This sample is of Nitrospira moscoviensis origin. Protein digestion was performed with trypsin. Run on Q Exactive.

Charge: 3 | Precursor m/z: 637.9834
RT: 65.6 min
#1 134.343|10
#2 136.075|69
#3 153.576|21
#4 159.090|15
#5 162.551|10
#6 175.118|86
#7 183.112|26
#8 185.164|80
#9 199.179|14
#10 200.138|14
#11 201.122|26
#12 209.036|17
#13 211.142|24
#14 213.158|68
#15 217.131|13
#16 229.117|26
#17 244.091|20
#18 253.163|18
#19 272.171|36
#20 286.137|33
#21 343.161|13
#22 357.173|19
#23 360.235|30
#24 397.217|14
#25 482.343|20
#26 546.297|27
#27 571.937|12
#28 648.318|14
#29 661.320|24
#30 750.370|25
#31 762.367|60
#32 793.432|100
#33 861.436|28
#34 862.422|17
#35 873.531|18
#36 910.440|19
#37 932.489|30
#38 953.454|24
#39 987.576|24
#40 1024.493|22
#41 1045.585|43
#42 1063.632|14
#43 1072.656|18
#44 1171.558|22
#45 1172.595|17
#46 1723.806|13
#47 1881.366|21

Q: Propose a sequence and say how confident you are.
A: LDQVADVFYVTDADGRK
Match confidence: almost certain

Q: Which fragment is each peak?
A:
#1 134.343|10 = none
#2 136.075|69 = Imm-Y
#3 153.576|21 = none
#4 159.090|15 = none
#5 162.551|10 = none
#6 175.118|86 = none
#7 183.112|26 = none
#8 185.164|80 = none
#9 199.179|14 = none
#10 200.138|14 = none
#11 201.122|26 = a2
#12 209.036|17 = none
#13 211.142|24 = none
#14 213.158|68 = none
#15 217.131|13 = none
#16 229.117|26 = b2
#17 244.091|20 = ADG internal
#18 253.163|18 = none
#19 272.171|36 = none
#20 286.137|33 = VAD internal
#21 343.161|13 = DQV internal
#22 357.173|19 = b3
#23 360.235|30 = y3
#24 397.217|14 = none
#25 482.343|20 = none
#26 546.297|27 = y5
#27 571.937|12 = none
#28 648.318|14 = none
#29 661.320|24 = y6
#30 750.370|25 = none
#31 762.367|60 = y7
#32 793.432|100 = none
#33 861.436|28 = y8
#34 862.422|17 = none
#35 873.531|18 = none
#36 910.440|19 = none
#37 932.489|30 = none
#38 953.454|24 = none
#39 987.576|24 = none
#40 1024.493|22 = y9
#41 1045.585|43 = none
#42 1063.632|14 = none
#43 1072.656|18 = none
#44 1171.558|22 = y10
#45 1172.595|17 = none
#46 1723.806|13 = none
#47 1881.366|21 = none

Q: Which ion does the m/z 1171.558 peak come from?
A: The ion y10 accounts for m/z 1171.558: the last 10 residues (FYVTDADGRK), charge 1+.

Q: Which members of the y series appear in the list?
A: y3, y5, y6, y7, y8, y9 and y10.

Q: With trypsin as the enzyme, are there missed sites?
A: Yes, 1: after R16.

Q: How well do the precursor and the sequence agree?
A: The error is -4.7 ppm, given a calculated m/z of 637.9864.